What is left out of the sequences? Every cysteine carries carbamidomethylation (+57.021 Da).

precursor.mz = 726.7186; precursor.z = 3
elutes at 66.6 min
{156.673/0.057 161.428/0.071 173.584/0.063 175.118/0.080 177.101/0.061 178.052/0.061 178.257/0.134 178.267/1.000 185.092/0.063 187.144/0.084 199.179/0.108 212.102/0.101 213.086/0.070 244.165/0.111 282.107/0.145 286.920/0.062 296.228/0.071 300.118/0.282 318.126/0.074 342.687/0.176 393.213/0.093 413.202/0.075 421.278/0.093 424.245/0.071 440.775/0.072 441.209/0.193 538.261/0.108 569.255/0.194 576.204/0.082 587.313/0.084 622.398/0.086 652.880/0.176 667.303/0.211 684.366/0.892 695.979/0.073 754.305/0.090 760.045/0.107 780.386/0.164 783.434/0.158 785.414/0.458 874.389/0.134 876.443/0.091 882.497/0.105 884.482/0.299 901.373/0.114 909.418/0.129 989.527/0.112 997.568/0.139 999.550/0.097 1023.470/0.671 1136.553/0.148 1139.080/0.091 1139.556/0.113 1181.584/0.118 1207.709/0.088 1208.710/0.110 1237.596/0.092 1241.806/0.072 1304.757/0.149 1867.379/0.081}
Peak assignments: 244.165 y2, 342.687 y6^2, 393.213 y7^2, 421.278 internal PPLL, 441.209 internal PSQQ, 569.255 internal PDLEN, 587.313 y5, 652.880 y12^2, 684.366 y6, 785.414 y7, 874.389 b8, 884.482 y8, 997.568 y9, 1181.584 b11, 1207.709 y11, 1208.710 y11 13C, 1304.757 y12
Top hit: AAYPDLENPPLLVTPSQQPK (fairly confident, 90%)
Matched intensity: 38% | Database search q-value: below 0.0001 | Precursor neutral mass: 2177.134 Da | Order taken from the database: A1-N8, P10-L11, S16-Q18, P19-K20
Likely also present: DTTINEIEDTFR, charge 2, m/z 727.34; its peaks: 175.118 y1, 318.126 b3, 538.261 y4, 667.303 y5, 780.386 y6, 1023.470 y8, 1136.553 y9, 1237.596 y10

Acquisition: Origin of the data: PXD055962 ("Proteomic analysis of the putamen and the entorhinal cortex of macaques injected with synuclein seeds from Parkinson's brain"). Conditions of this sample: organism: Papio (baboon). The proteins underwent trypsin digestion. Peptides were fragmented with HCD and the spectra were recorded on Orbitrap Fusion Lumos.